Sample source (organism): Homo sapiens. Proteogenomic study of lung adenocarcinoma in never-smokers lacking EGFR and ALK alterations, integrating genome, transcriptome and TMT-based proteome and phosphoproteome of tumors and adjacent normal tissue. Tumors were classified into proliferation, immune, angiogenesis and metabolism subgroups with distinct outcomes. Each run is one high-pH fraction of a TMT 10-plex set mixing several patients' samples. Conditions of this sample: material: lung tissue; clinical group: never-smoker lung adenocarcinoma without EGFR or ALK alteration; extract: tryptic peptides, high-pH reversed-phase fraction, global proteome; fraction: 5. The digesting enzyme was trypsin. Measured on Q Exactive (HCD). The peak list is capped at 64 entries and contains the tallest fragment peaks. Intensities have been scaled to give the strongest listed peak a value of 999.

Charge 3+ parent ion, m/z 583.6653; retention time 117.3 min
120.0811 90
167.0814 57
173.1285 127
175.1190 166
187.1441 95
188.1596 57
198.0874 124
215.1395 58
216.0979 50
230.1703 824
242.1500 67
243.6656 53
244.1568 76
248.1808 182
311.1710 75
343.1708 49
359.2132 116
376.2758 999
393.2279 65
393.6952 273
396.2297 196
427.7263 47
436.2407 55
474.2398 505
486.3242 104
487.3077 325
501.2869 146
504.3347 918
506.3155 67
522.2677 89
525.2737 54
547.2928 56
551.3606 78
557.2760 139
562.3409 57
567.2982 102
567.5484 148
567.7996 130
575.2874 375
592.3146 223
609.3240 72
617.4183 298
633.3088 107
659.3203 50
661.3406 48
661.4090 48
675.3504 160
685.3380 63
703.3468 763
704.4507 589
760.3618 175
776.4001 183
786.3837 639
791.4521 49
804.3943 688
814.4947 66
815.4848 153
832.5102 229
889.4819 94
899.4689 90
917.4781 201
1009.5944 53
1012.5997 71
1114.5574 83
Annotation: 187.1441 (int TL-CO) | 198.0874 (int QS-H2O) | 215.1395 (int TL) | 216.0979 (int QS) | 230.1703 (intact tag) | 242.1500 (int LQ) | 244.1568 (y2-NH3^2) | 359.2132 (b1) | 376.2758 (y1) | 474.2398 (b2) | 486.3242 (y2-H2O) | 487.3077 (y2-NH3) | 504.3347 (y2) | 547.2928 (a3) | 557.2760 (b3-H2O) | 575.2874 (b3) | 617.4183 (y3) | 675.3504 (a4) | 685.3380 (b4-H2O) | 703.3468 (b4) | 704.4507 (y4) | 776.4001 (a5) | 786.3837 (b5-H2O) | 804.3943 (b5) | 814.4947 (y5-H2O) | 815.4848 (y5-NH3) | 832.5102 (y5) | 889.4819 (a6) | 899.4689 (b6-H2O) | 917.4781 (b6) | 1114.5574 (b8-H2O)
Proposed peptide: [+229.1629]-EDTQTLQSLQK[+229.1629]
Conf.: 99%
Modifications: a TMT 6/10/11-plex tag on the N-terminus and a TMT 6/10/11-plex tag on K11; Formula: C69[13C]8H131N17[15N]2O26; Theoretical neutral mass: 1747.9722 Da; Error: +1.1 ppm; Bond coverage: 10 of 10